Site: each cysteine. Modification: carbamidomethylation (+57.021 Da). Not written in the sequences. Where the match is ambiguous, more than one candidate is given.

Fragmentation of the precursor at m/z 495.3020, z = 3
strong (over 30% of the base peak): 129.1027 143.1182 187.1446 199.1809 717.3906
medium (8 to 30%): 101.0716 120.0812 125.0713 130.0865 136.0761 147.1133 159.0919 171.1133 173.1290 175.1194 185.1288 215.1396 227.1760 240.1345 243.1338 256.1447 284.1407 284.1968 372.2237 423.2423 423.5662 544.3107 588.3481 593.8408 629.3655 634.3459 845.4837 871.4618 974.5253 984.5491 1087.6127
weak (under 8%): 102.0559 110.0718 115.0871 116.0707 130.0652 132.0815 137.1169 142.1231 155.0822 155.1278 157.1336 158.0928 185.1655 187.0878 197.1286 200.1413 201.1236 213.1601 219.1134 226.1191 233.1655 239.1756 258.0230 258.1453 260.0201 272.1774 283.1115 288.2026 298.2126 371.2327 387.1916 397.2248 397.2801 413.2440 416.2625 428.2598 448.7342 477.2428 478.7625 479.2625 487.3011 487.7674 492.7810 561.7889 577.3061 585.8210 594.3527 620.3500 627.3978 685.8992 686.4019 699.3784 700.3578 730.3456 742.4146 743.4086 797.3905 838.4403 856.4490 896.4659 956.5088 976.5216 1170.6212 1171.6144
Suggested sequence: LIAVLEKETAQLR
Probability correct: 0.99
Also possible: nothing close
Mods: none | Chemical formula: C66H118N18O20 | Calculated monoisotopic mass: 1482.8770 Da | Share of listed intensity explained: 38% | Protein match: Tax1-binding protein 1 (TAX1BP1, Q86VP1) | Observed mass: 1482.884 Da
Peak annotations:
* 101.0716 = immonium Q
* 102.0559 = immonium E
* 158.0928 = y1-NH3
* 175.1194 = y1
* 199.1809 = a2
* 227.1760 = b2
* 284.1968 = IAV internal
* 288.2026 = y2
* 298.2126 = b3
* 397.2801 = b4
* 416.2625 = y3
* 423.2423 = y7^2+
* 478.7625 = y8-H2O^2+
* 479.2625 = y8-H2O^2+ 13C
* 487.3011 = y4
* 487.7674 = y8^2+
* 544.3107 = y9^2+
* 588.3481 = y5
* 593.8408 = y10^2+
* 620.3500 = y11-H2O^2+
* 629.3655 = y11^2+
* 685.8992 = y12^2+
* 686.4019 = y12^2+ 13C
* 699.3784 = y6-H2O
* 700.3578 = y6-NH3
* 717.3906 = y6
* 845.4837 = y7
* 956.5088 = y8-H2O
* 974.5253 = y8
* 1087.6127 = y9

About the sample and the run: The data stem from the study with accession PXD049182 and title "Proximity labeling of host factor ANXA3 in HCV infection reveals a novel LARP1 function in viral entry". Sample details: organism: Homo sapiens; hepatitis C virus; strain: Huh7.5; material: cell lysate streptavidin pull-down; extract: biotinylated proteins, streptavidin enrichment, in-gel trypsin digest. The digestion used trypsin. The peptide ions were fragmented by HCD; the mass spectrometer was Q Exactive.